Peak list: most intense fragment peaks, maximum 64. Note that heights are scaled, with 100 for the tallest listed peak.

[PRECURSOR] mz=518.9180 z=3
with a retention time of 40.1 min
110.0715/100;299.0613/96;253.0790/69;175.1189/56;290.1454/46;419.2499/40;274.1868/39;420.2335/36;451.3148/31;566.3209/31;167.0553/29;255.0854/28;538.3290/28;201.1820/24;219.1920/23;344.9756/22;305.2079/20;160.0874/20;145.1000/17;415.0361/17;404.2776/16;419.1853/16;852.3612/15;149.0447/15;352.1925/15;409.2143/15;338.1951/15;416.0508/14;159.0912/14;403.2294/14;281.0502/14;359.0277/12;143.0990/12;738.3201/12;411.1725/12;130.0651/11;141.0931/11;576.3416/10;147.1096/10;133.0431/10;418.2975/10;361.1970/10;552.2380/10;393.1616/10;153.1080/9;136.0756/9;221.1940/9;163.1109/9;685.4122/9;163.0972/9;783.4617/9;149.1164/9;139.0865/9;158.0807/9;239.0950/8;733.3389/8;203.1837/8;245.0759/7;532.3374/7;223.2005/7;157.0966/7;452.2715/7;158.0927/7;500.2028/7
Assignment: [+304.2054]-NFHNWFDDR (99%)
Modified residues: an iTRAQ 8-plex tag on the N-terminus
Molecular formula: C64[13C]7H95N20[15N]O19
Theoretical neutral mass: 1553.7318 Da
Mass error: +0.2 ppm
Intensity explained: 31%
Cleavages seen: 7 of 8
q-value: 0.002
Protein: Dolichyl-diphosphooligosaccharide--protein glycosyltransferase subunit STT3A (C7M84_023176, A0A3R7QMB5)
Measured neutral mass: 1553.732 Da
Residues the ladder does not order: F6-D7
Marked peaks:
imm(H) 110.0715
y1 175.1189
y2 290.1454
b1 419.2499
b2 566.3209
a2 538.3290
y6 852.3612
b3^2 352.1925
b4^2 409.2143
imm(W) 159.0912
y5 738.3201
y4 552.2380
y1-17 158.0927

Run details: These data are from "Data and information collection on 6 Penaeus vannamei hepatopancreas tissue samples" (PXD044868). The sample originates from Penaeus vannamei. Sample conditions: material: hepatopancreas; treatment: white spot syndrome virus infection; time: 12 h post infection. Digest: trypsin. The data come from Q Exactive HF.